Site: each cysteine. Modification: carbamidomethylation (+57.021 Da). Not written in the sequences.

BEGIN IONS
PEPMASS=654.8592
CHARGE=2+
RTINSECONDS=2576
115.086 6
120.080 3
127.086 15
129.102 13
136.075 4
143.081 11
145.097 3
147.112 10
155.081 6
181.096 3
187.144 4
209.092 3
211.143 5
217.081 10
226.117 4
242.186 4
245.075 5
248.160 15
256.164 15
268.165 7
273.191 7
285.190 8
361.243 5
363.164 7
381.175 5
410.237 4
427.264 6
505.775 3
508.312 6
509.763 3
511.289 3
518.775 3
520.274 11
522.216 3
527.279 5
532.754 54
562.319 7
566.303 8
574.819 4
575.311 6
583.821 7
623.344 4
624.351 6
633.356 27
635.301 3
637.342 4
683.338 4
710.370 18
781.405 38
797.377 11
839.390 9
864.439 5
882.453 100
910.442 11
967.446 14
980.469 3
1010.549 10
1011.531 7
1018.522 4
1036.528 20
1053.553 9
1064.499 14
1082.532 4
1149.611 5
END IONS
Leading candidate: AALK[Carbamyl]TASDFITK [highly likely, 90%]
Mods: carbamylation on K4; Chemical formula: C58H97N15O19; Calculated mass: 1307.7085 Da; Error: -3.6 ppm; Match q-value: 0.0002; Species: Homo sapiens; Observed mass: 1307.704 Da; Stretches of unproven order: S7-D8
Fragment ions:
y1 147.112
y2 248.160
y3 361.243
y4 508.312
y6 710.370
y7 781.405
y8 882.453
y9 1053.553
y9++ 527.279
y10++ 583.821
b2 143.081
b3 256.164
b4 427.264
y1-H2O 129.102
y8-H2O 864.439
y9-NH3 1036.528
y10-NH3 1149.611
y10-H2O++ 574.819
y10-NH3++ 575.311
b4-NH3 410.237
b5-NH3 511.289
a2 115.086
internal LK[Carbamyl] 285.190
imm. F 120.080

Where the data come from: Organism(s): Homo sapiens. Experimental condition: material: colon biopsy tissue; clinical group: severe ulcerative colitis; treatment: none (no infliximab history). Proteins were proteolysed with trypsin. Instrument: Orbitrap Exploris 480, HCD.